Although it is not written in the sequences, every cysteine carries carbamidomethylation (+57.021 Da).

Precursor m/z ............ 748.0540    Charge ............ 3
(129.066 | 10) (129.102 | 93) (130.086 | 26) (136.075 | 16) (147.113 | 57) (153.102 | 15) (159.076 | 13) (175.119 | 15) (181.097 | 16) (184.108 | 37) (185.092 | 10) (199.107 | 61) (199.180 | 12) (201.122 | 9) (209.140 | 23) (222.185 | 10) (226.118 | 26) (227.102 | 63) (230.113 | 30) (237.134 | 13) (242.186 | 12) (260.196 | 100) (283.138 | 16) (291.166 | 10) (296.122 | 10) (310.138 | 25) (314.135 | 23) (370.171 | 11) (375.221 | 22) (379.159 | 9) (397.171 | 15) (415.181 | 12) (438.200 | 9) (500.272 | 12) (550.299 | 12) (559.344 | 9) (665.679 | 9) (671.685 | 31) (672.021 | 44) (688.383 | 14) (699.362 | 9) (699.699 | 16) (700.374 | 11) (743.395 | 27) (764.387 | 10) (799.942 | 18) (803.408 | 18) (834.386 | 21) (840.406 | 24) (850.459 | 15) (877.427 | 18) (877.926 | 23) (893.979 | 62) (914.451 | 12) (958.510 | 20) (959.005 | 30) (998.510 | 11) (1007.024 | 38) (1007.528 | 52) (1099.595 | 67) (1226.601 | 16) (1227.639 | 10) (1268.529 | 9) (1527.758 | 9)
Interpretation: AGTPESTLSGNKPAKDEALDLK
Conf.: 99%
Mods: none; Chemical formula: C95H160N26O36; Calculated monoisotopic mass: 2241.1489 Da; Backbone bonds with an ion: 15 of 21; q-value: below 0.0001; Protein match: SH3 domain-containing protein 21 (Sh3d21, Q7TSG5); Protein positions: 289-310; Species: Mus musculus; Precursor neutral mass: 2241.140 Da; Residues whose order the peaks leave open: A1-G2, S9-K12, P13-K15
Matched peaks: 260.196 -> y2, 129.102 -> y1-18, 1099.595 -> y10, 893.979 -> y17^2+, 147.113 -> y1, 1007.528 -> y19^2+ 13C, 672.021 -> y19^3+ 13C, 1007.024 -> y19^2+, 671.685 -> y19^3+, 959.005 -> y18^2+ 13C, 230.113 -> b3, 743.395 -> y14^2+, 130.086 -> y1-17, 877.926 -> b18^2+, 314.135 -> PES internal, 375.221 -> y3, 958.510 -> y18^2+, 803.408 -> y7, 799.942 -> y15^2+, 850.459 -> y16^2+, 688.383 -> y6, 550.299 -> y10^2+, 415.181 -> TPES internal, 242.186 -> y2-18, 998.510 -> y19-17^2+, 296.122 -> PES-18 internal, 129.066 -> b2, 438.200 -> b5-18, 559.344 -> y5

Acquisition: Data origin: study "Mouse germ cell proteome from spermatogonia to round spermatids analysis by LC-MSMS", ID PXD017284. Derived from Mus musculus. Experimental condition: material: male germ cells; time: round spermatids; fraction: fraction 1. The digestion used trypsin. For these measurements the instrument was Q Exactive HF and fragmentation was done by HCD.